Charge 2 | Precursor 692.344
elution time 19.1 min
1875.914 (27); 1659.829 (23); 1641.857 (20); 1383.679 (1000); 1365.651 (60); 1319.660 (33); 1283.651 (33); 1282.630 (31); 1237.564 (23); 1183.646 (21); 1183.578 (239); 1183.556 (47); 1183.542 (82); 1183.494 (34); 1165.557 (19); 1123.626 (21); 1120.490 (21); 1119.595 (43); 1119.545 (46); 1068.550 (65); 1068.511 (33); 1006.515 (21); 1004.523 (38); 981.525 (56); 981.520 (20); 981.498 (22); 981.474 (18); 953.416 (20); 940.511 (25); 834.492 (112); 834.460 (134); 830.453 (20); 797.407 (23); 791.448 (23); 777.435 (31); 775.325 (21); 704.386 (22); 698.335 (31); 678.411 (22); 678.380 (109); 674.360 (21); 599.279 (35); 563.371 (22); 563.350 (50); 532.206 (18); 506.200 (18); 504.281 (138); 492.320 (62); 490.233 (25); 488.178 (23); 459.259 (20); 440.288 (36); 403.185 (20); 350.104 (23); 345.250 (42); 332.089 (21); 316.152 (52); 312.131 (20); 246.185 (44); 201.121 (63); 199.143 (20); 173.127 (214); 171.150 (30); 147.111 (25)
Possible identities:
1) TVDSM(+15.99)GVDAFVVK	0.99
Molecular formula: C60H98N14O21S; Calculated monoisotopic mass: 1382.6752 Da; Bond coverage: 12 of 12; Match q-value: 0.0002
Peak assignments: y1 at 147.111; a2 at 173.127; b2 at 201.121; y2 at 246.185; b3 at 316.152; int. DSM(+15.99)-H2O at 332.089; y3 at 345.250; int. DSM(+15.99) at 350.104; b4 at 403.185; y4 at 492.320; b5-H2O at 532.206; y5 at 563.350; y6 at 678.380; y7 at 777.435; y8 at 834.460; y9 at 981.498; y10-CH4SO at 1004.523; y10 at 1068.550; b11-H2O at 1120.490; y11-H2O at 1165.557; y11 at 1183.556; b12 at 1237.564; y12 at 1282.630; y12 13C at 1283.651; parent at 1383.679

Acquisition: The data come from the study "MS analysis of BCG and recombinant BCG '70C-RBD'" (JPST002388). Experimental condition: organism: Mycobacterium bovis BCG; medium: Sauton medium; extract: SDS-PAGE gel band, in-gel trypsin digest. Protease: trypsin. Data were collected on TripleTOF 5600.